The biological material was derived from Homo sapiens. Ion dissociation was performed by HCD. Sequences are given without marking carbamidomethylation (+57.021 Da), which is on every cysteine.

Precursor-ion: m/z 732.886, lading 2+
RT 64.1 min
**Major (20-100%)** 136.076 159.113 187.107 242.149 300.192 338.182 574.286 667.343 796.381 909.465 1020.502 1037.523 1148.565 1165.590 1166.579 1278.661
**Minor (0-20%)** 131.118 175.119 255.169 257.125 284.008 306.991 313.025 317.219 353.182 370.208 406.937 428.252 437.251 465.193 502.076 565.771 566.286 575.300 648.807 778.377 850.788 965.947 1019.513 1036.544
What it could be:
- SVLQQLQ(deam)TEVYR: 99%
Mods: deamidation on Q7 | Bond coverage: 10 of 11 | Source protein: Insulin-like growth factor-binding protein 6 (IGFBP6, P24592) | Residues: 169-180 | Order not fixed by the main ion series: S1-V2
Labelled peaks: 136.076 imm(Y), 159.113 a2, 175.119 y1, 187.107 b2, 242.149 internal LQ, 257.125 internal QQ, 300.192 b3, 338.182 y2, 370.208 internal LQQ, 428.252 b4, 437.251 y3, 566.286 y4, 574.286 y9-H2O^2, 667.343 y5, 778.377 y6-H2O, 796.381 y6, 909.465 y7, 1019.513 y8-H2O, 1020.502 y8-NH3, 1037.523 y8, 1148.565 y9-NH3, 1165.590 y9, 1278.661 y10